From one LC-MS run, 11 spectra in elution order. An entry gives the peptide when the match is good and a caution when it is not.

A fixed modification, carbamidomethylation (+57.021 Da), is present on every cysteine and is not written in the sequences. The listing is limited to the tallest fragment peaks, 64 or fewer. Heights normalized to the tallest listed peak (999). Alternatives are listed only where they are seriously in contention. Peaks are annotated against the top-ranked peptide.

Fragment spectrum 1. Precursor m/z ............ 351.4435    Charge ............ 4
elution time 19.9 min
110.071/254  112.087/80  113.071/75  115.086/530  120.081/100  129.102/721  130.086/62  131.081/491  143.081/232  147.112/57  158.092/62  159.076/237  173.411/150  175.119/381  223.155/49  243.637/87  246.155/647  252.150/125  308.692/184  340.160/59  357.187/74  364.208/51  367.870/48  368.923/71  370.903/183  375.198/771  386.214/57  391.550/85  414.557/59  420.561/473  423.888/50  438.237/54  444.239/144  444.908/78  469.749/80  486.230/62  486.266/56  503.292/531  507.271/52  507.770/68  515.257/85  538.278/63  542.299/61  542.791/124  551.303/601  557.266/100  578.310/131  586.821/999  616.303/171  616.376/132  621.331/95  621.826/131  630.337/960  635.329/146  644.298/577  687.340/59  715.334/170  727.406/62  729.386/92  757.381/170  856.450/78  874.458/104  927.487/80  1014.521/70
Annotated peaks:
y1: 175.119
y2: 246.155
y3: 375.198
y4: 503.292
y4 2+: 252.150
y5: 616.376
y5 2+: 308.692
y7: 874.458
y9 2+: 551.303
y9 3+: 367.870
y10 2+: 586.821
y10 3+: 391.550
y11 2+: 630.337
y11 3+: 420.561
y12 3+: 444.239
b2: 143.081
y1-NH3: 158.092
y3-H2O: 357.187
y4-NH3: 486.266
y4-NH3 2+: 243.637
y6-H2O: 727.406
y6-H2O 2+: 364.208
y7-H2O: 856.450
y8-NH3 2+: 507.271
y9-H2O 2+: 542.299
y9-NH3 2+: 542.791
y10-NH3 2+: 578.310
y11-H2O 2+: 621.331
y11-NH3 2+: 621.826
a2: 115.086
int AS-CO: 131.081
int AS: 159.076
int SAAR: 386.214
int AREE: 486.230
Imm-R-NH3: 112.087
y8-NH3 2+ isotope: 507.770
Top candidate: AASAAREELKEAR via the M+1 peak
Probability: 99%
Formula: C57H100N20O21 | Theoretical neutral mass: 1400.7372 Da | Precursor neutral mass: 1401.745 Da (M+1 peak)

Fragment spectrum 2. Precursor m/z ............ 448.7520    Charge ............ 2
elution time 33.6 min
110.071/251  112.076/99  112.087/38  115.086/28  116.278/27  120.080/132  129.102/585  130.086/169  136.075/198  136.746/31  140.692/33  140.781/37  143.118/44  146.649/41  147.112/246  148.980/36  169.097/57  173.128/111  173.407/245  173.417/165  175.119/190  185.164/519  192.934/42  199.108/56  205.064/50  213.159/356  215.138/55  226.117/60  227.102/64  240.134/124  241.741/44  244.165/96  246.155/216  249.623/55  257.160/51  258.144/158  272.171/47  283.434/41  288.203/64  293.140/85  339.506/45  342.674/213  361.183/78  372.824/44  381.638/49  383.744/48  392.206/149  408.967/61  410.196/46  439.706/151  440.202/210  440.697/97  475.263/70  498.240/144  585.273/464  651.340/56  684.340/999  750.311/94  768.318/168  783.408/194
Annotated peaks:
y1: 175.119
y2: 246.155
y3: 361.183
y4: 498.240
y4 2+: 249.623
y5: 585.273
y5 2+: 293.140
y6: 684.340
y6 2+: 342.674
y7: 783.408
y7 2+: 392.206
b2: 213.159
b6: 651.340
a2: 185.164
Imm-H: 110.071
Imm-R-NH3: 112.087
Top candidate: IVVSHDAR
Probability: 99%
Formula: C38H65N13O12 | Theoretical neutral mass: 895.4876 Da | Precursor error: +2.1 ppm | Precursor neutral mass: 895.489 Da | Cleavage: one end was not made by the enzyme

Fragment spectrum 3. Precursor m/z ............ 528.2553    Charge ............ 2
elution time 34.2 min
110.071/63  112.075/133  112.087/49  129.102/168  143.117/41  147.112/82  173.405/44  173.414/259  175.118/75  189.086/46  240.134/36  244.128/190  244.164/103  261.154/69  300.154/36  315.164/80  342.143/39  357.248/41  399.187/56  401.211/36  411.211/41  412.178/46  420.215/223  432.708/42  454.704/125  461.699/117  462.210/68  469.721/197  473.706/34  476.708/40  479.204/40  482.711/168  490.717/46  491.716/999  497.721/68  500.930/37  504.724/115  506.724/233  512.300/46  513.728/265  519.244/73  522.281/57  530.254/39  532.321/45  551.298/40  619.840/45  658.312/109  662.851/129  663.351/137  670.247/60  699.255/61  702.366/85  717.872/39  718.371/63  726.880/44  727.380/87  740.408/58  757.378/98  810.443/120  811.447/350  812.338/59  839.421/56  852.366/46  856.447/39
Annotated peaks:
y1: 147.112
y2: 244.164
y3: 357.248
y6: 702.366
y7: 839.421
y7 2+: 420.215
b6: 699.255
b7: 812.338
y1-H2O: 129.102
y7-H2O 2+: 411.211
a2: 189.086
parent-H2O 2+: 519.244
Imm-H: 110.071
Top candidate: SEHTEDLPK
Probability: 75%
Lower-ranked matches: another sequence or form 25%
Precursor neutral mass: 1054.496 Da

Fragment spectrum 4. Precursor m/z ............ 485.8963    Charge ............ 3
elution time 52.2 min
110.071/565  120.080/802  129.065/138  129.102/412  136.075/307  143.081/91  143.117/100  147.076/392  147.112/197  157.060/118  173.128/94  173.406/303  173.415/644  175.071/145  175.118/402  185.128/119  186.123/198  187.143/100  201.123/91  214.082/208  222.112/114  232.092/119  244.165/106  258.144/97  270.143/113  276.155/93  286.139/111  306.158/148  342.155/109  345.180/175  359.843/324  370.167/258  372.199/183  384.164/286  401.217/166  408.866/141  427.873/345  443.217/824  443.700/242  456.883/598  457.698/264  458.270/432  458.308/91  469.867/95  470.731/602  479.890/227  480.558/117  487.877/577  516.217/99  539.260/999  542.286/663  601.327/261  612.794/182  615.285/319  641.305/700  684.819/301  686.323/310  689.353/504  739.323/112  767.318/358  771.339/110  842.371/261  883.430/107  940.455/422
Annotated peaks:
y1: 175.118
y2: 306.158
y3: 443.217
y3 2+: 222.112
y4: 542.286
y5: 689.353
y5 2+: 345.180
y7: 883.430
y8: 940.455
y8 2+: 470.731
y9 2+: 539.260
y10 2+: 612.794
y10 3+: 408.866
y11 2+: 641.305
y11 3+: 427.873
y12 2+: 684.819
y12 3+: 456.883
b2: 175.071
b3: 232.092
b5: 516.217
b8: 767.318
b8 2+: 384.164
b9 2+: 457.698
b2-H2O: 157.060
b3-H2O: 214.082
a2: 147.076
a8: 739.323
parent-H2O 3+: 479.890
int GFH: 342.155
Imm-H: 110.071
Imm-F: 120.080
Top candidate: SSGFHGGHFVHMR
Probability: 99%
Formula: C64H90N22O16S | Theoretical neutral mass: 1454.6626 Da | Precursor error: +3.1 ppm | Precursor neutral mass: 1454.667 Da | Cleavage: one end was not made by the enzyme

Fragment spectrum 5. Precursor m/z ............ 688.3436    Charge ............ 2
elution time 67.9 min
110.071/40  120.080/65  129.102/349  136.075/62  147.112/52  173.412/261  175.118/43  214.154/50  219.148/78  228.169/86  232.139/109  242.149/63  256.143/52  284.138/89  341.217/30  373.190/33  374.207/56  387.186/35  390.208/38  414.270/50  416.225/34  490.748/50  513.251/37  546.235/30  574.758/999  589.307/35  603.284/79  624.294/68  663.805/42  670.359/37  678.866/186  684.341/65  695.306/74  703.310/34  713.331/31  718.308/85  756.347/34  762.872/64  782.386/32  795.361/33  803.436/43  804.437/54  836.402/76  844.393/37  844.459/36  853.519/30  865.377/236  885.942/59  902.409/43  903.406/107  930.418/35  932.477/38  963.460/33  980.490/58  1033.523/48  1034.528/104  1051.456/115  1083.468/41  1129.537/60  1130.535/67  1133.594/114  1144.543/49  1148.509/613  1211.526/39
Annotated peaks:
y1: 175.118
y2: 232.139
y5: 603.284
y6: 718.308
y7: 865.377
y8: 1051.456
y9: 1148.509
y9 2+: 574.758
y10 2+: 624.294
b2: 228.169
b9: 1144.543
int PW-CO: 256.143
int PW: 284.138
int PWFD: 546.235
Imm-F: 120.080
Top candidate: KVPWFDQQN[Deamidated]GR
Probability: 80%
Lower-ranked matches: KVPWFDQ[Deamidated]QNGR 10%; KVPWFDQQ[Deamidated]NGR 10%
Precursor neutral mass: 1374.673 Da

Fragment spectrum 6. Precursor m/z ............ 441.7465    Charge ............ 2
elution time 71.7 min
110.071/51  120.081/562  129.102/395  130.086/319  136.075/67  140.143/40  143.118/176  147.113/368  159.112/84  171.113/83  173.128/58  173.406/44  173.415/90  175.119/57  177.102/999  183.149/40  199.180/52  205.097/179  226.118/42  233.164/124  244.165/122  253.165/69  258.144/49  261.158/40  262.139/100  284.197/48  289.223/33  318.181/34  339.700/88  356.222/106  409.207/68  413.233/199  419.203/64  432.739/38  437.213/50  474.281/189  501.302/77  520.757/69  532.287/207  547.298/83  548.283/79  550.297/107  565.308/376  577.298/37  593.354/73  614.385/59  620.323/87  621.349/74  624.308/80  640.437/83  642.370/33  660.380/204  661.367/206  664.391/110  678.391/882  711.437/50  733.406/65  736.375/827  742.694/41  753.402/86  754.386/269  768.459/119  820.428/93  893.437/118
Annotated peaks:
y1: 147.113
y2: 262.139
y3: 409.207
y4: 565.308
y5: 678.391
y5 2+: 339.700
y6 2+: 413.233
b2: 205.097
b3: 318.181
b4: 474.281
b5: 621.349
b6: 736.375
y1-H2O: 129.102
y1-NH3: 130.086
y4-H2O: 547.298
y4-NH3: 548.283
y5-H2O: 660.380
y5-NH3: 661.367
a2: 177.102
a5: 593.354
parent-H2O 2+: 432.739
int FI-CO: 233.164
int FI: 261.158
int RFD: 419.203
int IRFD: 532.287
Imm-F: 120.081
Top candidate: GFIRFDK
Probability: 99%
Formula: C42H63N11O10 | Theoretical neutral mass: 881.4759 Da | Precursor error: +2.8 ppm | Precursor neutral mass: 881.478 Da | Cleavage: one end was not made by the enzyme

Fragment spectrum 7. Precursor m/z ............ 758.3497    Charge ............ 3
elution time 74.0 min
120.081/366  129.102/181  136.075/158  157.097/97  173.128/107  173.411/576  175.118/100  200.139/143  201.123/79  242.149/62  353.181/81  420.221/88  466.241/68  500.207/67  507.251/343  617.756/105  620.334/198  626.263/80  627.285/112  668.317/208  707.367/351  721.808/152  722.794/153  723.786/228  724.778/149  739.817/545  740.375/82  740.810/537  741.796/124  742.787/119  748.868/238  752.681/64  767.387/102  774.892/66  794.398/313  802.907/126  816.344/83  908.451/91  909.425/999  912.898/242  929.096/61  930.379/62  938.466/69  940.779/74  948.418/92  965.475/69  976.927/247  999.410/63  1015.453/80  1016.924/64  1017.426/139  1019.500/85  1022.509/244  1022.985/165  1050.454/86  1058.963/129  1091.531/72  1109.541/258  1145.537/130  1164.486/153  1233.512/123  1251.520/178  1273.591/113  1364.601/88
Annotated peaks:
y1: 175.118
y4: 420.221
y5: 507.251
y6: 620.334
y7: 707.367
y8: 794.398
y9: 909.425
y10: 1022.509
y11: 1109.541
y19 2+: 1015.453
y20 2+: 1058.963
b2: 157.097
b8: 816.344
b9: 930.379
b10: 1017.426
b11: 1164.486
b12: 1251.520
b12 2+: 626.263
b13: 1364.601
y11-H2O: 1091.531
y20-NH3 2+: 1050.454
b10-H2O: 999.410
b10-H2O 2+: 500.207
b12-H2O: 1233.512
b12-NH3 2+: 617.756
a2: 129.102
int SL-CO: 173.128
int SL: 201.123
Imm-F: 120.081
Top candidate: GVSGDRDENSFSLN[Deamidated]SSISSSAR
Probability: 99%
Formula: C90H145N29O40 | Theoretical neutral mass: 2272.0204 Da | Precursor error: +3.0 ppm | Precursor neutral mass: 2272.027 Da

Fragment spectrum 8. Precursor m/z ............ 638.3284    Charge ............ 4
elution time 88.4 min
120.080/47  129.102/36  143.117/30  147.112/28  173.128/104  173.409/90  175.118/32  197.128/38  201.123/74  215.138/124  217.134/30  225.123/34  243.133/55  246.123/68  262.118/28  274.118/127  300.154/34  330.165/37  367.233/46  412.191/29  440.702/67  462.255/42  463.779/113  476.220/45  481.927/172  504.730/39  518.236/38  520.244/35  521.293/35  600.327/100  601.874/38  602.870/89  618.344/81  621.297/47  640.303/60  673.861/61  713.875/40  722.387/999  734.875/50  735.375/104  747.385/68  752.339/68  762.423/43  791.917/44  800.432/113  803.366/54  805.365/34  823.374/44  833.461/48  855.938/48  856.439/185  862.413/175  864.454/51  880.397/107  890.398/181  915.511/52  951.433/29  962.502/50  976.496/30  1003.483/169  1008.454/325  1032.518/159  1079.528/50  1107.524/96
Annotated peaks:
y1: 175.118
y9 2+: 463.779
y10 2+: 521.293
y12 2+: 600.327
y13 2+: 673.861
y14 2+: 722.387
y14 3+: 481.927
y16 2+: 800.432
y18 2+: 864.454
b5: 621.297
b6: 752.339
b7: 823.374
b7 2+: 412.191
b8: 880.397
b8 2+: 440.702
b9: 951.433
b9 2+: 476.220
b10: 1008.454
b10 2+: 504.730
b11: 1107.524
y14-NH3 2+: 713.875
y16-NH3 2+: 791.917
b7-H2O: 805.365
a11: 1079.528
int VP: 197.128
Imm-F: 120.080
Top candidate: RAYETMAGAGVPFSAN[Deamidated]GRPLASGIR
Probability: 98%
Formula: C110H176N34O34S | Theoretical neutral mass: 2549.2809 Da | Precursor error: +1.4 ppm | Precursor neutral mass: 2549.284 Da

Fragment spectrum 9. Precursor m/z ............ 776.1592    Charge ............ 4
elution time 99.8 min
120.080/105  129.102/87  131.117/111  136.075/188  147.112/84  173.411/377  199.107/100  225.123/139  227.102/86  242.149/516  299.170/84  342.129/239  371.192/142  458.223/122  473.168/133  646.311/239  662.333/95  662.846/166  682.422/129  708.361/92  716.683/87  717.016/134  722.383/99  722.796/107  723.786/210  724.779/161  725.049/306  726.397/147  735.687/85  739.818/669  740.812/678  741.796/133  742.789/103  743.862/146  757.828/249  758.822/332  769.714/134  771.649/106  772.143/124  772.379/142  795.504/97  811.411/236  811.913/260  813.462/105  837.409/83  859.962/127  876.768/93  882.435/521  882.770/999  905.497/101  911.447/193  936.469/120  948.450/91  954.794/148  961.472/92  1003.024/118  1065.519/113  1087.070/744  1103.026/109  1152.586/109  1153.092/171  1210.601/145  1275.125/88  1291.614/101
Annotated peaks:
y6: 708.361
y7: 837.409
y8: 936.469
y9: 1065.519
y11: 1291.614
y11 2+: 646.311
y17 2+: 961.472
y19 3+: 716.683
y20 2+: 1103.026
y20 3+: 735.687
b6: 682.422
b7: 795.504
b17 2+: 905.497
b20 3+: 722.383
parent-NH3 4+: 771.649
Imm-Y: 136.075
y19 3+ isotope: 717.016
Top candidate: RLLELGITGPEGHVLSHPEEVEAEAVYR via the M+1 peak
Probability: 90%
Formula: C137H218N38O44 | Theoretical neutral mass: 3099.5989 Da | Precursor neutral mass: 3100.608 Da (M+1 peak)

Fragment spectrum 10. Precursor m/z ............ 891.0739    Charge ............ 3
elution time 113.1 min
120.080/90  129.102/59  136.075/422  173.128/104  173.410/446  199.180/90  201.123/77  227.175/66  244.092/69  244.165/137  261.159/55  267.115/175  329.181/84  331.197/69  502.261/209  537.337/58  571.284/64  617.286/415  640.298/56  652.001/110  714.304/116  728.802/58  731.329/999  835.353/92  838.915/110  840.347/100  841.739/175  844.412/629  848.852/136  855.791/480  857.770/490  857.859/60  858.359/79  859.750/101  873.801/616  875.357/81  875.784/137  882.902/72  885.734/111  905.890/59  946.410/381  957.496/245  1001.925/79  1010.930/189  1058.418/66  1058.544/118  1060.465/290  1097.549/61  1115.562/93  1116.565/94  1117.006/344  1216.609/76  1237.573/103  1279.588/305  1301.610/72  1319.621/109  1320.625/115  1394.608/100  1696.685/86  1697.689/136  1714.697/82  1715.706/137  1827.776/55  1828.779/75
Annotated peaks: no assignments
Top candidate: not identified
Precursor neutral mass: 2670.200 Da

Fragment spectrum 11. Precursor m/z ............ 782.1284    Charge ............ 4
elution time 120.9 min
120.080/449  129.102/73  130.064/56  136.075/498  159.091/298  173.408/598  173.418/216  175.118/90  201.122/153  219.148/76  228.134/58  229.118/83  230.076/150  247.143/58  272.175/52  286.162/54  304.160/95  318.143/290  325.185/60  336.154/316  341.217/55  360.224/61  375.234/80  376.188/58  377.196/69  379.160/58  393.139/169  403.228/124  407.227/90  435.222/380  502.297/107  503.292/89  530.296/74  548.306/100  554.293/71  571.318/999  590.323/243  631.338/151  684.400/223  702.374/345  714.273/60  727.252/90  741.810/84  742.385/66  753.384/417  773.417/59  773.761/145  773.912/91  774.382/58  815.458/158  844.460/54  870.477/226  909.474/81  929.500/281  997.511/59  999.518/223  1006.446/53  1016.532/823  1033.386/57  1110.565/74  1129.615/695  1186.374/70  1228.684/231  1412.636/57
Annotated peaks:
y3: 360.224
y5: 571.318
y5 2+: 286.162
y6: 684.400
y7: 870.477
y8: 999.518
b2: 229.118
y1-H2O: 129.102
y5-NH3: 554.293
b6-H2O: 714.273
b12-NH3: 1412.636
a2: 201.122
int IPN: 325.185
int FVE: 376.188
Imm-F: 120.080
Imm-Y: 136.075
Imm-W: 159.091
Top candidate: EVDEQMLN[Deamidated]VQNKNSSYFVEWIPNNVK
Probability: 20%
Lower-ranked matches: EVDEQMLNVQNKN[Deamidated]SSYFVEWIPNNVK 15%; EVDEQMLNVQN[Deamidated]KNSSYFVEWIPNNVK 15%; another sequence or form 50%
Precursor neutral mass: 3124.484 Da

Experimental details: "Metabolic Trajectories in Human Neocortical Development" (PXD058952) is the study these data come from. The sample was obtained from Homo sapiens. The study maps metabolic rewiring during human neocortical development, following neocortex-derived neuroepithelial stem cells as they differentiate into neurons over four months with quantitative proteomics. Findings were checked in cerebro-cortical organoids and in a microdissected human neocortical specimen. Reduction/alkylation, S-trap trypsin digestion; EASY-nanoLC with 50 cm C18 column, 80 min gradient; Orbitrap Fusion; DDA (HCD) for spectral library, DIA with 40 variable windows for samples. Proteolysis: trypsin. Note that the data were acquired on Orbitrap Fusion with HCD fragmentation.